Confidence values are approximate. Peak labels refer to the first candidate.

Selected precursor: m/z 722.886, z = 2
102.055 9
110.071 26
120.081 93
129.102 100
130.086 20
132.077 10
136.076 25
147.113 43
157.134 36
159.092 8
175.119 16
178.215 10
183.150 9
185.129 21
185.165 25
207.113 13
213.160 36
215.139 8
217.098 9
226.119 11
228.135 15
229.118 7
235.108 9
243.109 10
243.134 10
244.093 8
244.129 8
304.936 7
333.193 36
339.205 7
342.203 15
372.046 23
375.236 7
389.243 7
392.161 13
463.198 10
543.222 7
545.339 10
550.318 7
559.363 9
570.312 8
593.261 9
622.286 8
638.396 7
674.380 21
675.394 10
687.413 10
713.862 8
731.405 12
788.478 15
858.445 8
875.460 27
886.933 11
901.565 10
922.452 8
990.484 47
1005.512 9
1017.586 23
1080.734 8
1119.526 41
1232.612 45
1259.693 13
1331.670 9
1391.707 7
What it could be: no confident match
Neutral mass: 1443.757 Da

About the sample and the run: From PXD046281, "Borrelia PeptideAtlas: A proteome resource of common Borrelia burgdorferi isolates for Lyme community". Source organism: Borreliella burgdorferi. Sample conditions: run type: fraction series; strain: B31-5A4; extract: total proteome, high pH reversed-phase fractionation; fraction: fraction 9.